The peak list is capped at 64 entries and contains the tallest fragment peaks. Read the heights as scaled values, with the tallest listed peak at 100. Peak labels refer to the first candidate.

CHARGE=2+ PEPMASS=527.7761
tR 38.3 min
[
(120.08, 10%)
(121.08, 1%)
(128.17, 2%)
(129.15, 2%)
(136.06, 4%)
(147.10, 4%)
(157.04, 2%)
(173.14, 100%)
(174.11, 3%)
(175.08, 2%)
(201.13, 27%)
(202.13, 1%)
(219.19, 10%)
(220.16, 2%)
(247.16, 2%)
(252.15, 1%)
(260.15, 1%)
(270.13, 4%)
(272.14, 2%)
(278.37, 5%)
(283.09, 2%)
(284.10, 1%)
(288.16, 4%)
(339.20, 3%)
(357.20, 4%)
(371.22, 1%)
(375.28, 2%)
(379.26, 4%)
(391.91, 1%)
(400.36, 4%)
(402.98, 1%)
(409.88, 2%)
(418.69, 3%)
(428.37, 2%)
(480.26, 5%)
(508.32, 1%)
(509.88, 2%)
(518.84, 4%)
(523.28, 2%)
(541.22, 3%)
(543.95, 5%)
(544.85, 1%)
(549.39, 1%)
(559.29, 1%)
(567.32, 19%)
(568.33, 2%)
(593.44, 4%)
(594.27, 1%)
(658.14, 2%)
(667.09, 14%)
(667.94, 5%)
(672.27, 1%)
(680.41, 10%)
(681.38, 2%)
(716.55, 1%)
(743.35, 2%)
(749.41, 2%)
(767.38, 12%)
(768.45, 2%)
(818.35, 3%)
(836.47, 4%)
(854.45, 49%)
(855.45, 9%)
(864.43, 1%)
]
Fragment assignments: [(147.10, "y1+"), (379.26, "y3+"), (480.26, "y4+"), (567.32, "y5+"), (680.41, "y6+"), (767.38, "y7+"), (854.45, "y8+"), (201.13, "b2+"), (288.16, "b3+"), (129.15, "y1-H2O+"), (836.47, "y8-H2O+"), (270.13, "b3-H2O+"), (357.20, "b4-H2O+"), (173.14, "a2+"), (518.84, "prec-H2O++"), (568.33, "y5+ isotope"), (681.38, "y6+ isotope"), (768.45, "y7+ isotope"), (855.45, "y8+ isotope")]
Match: SLSSISTTMK
Match probability: 0.99
Modified residues: none; Monoisotopic mass: 1053.5376 Da; Mass error: +0.0 ppm; Share of listed intensity explained: 68%; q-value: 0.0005; Neutral mass: 1053.538 Da

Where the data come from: Organisms in this study: Rhizobium sp. Leaf68 and Sphingomonas sp. Leaf257. Cleaved with trypsin. MS instrument: Orbitrap Fusion | fragmentation: HCD. The fragment scans are low resolution (about ±0.5 m/z).